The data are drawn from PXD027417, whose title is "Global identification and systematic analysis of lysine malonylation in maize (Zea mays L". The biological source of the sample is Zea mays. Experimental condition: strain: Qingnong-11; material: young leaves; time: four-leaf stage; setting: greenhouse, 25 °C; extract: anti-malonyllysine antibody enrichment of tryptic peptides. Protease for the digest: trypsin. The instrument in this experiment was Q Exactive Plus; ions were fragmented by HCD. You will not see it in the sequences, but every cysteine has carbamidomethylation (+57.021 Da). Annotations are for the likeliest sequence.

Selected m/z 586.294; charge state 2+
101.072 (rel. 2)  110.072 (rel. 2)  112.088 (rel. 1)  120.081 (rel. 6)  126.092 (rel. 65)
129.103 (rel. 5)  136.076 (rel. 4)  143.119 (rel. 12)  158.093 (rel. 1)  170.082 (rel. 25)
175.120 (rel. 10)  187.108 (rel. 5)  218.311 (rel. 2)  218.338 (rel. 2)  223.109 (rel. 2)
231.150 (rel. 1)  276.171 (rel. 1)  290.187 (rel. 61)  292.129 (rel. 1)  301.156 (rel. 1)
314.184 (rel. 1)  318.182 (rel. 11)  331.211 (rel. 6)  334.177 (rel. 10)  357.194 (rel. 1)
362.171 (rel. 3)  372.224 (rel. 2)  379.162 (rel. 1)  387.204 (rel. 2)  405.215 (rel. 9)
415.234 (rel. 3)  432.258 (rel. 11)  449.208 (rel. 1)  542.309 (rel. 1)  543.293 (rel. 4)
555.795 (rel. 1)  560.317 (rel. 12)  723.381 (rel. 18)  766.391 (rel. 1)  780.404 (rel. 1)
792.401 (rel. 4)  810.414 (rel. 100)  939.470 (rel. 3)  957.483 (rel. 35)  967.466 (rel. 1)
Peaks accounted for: 101.072 = imm. Q, 112.088 = imm. R-NH3, 120.081 = imm. F, 136.076 = imm. Y, 158.093 = y1-NH3, 175.120 = y1, 187.108 = a1, 292.129 = int. YQ, 314.184 = y3-NH3, 331.211 = y3, 334.177 = a2, 362.171 = b2, 379.162 = int. SYQ, 415.234 = y4-NH3, 432.258 = y4, 449.208 = b3, 542.309 = y5-H2O, 543.293 = y5-NH3, 560.317 = y5, 723.381 = y6, 792.401 = y7-H2O, 810.414 = y7, 939.470 = y8-H2O, 957.483 = y8
Possible sequences:
#1 K(mal)FSYQTGVR (almost certain, 99%)
Monoisotopic mass: 1170.5669 Da; Bonds covered: 7 of 8; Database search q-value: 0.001